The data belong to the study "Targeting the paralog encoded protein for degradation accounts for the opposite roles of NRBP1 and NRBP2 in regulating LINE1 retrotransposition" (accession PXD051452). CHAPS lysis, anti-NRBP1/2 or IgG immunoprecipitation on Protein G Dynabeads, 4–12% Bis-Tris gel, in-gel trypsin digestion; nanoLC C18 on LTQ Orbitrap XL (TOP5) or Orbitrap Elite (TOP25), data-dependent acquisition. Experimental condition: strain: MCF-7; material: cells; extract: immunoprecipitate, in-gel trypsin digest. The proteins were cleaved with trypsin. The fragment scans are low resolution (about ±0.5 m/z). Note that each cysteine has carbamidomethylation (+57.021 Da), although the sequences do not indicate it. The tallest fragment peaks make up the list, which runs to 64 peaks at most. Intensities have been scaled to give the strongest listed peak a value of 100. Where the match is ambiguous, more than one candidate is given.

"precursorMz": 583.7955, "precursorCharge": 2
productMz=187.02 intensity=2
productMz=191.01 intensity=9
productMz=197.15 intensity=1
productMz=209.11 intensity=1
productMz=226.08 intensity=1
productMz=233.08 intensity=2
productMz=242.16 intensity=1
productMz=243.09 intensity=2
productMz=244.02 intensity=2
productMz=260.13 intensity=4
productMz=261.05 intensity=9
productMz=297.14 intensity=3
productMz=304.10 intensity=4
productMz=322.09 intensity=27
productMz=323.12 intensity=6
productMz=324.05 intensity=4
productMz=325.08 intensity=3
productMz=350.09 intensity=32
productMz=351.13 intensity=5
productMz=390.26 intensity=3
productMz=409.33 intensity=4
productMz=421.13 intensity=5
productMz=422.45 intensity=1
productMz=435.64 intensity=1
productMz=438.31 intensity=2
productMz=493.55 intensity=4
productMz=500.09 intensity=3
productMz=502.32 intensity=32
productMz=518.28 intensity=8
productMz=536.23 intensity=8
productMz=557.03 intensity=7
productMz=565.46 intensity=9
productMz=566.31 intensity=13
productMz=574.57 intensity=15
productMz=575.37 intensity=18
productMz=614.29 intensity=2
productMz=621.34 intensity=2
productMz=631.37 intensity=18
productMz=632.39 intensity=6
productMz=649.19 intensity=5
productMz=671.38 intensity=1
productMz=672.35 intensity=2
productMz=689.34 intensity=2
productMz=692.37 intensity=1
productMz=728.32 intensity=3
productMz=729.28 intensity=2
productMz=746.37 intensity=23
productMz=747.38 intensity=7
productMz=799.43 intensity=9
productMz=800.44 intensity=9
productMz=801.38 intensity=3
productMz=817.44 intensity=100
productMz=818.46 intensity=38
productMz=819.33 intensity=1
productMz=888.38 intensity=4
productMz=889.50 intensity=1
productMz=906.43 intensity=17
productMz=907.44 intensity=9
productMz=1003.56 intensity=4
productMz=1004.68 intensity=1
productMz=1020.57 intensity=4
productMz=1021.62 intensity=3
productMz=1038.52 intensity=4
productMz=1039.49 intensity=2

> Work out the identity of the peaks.
261.05: y2 +NK
390.26: y3 +E
631.37: y5 +IK
746.37: y6 +D
817.44: y7 +A
409.33: y7 2+
502.32: y8 2+ +W
350.09: b2 +YW
421.13: b3 +A
536.23: b4 +D
649.19: b5 +I
906.43: b7 +KE
1020.57: b8 +N
614.29: y5-NH3
728.32: y6-H2O
799.43: y7-H2O
888.38: b7-H2O
322.09: a2
621.34: a5
574.57: parent-H2O 2+
351.13: b2 M+1
632.39: y5 M+1
747.38: y6 M+1
818.46: y7 M+1
907.44: b7 M+1
1021.62: b8 M+1

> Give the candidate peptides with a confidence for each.
YWADIKENK, 0.99